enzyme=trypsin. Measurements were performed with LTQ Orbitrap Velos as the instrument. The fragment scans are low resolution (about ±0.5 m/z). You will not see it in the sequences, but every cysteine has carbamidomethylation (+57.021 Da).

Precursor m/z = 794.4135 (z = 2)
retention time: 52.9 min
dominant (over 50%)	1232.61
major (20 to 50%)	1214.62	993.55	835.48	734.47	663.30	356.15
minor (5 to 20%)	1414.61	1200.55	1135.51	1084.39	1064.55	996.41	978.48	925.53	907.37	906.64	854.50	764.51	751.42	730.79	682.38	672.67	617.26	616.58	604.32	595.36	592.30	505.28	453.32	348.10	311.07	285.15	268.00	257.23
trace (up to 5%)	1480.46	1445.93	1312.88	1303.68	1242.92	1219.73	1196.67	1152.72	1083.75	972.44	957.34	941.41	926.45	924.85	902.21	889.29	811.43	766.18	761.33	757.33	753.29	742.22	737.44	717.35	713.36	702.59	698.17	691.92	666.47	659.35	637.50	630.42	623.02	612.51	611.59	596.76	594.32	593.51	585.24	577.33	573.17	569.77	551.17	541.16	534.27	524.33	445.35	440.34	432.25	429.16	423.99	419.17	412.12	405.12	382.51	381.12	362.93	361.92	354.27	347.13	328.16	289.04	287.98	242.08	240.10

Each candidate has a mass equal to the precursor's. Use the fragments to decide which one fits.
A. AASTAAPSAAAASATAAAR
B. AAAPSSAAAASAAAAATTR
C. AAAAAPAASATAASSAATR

Which one? C, AAAAAPAASATAASSAATR.

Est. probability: 99%
Peaks accounted for: a4 at 257.23 | b4 at 285.15 | a5 at 328.16 | y3 at 347.13 | b5 at 356.15 | b6 at 453.32 | y5 at 505.28 | b7 at 524.33 | b8-H2O at 577.33 | y6 at 592.30 | b8 at 595.36 | y7 at 663.30 | b9 at 682.38 | y8-NH3 at 717.35 | y8 at 734.47 | y9 at 835.48 | b11 at 854.50 | y10 at 906.64 | b12 at 925.53 | b12 iso1 at 926.45 | b13-H2O at 978.48 | y11 at 993.55 | b13 at 996.41 | y12 at 1064.55 | y13 at 1135.51 | y14-H2O at 1214.62 | y14 at 1232.61 | y15 at 1303.68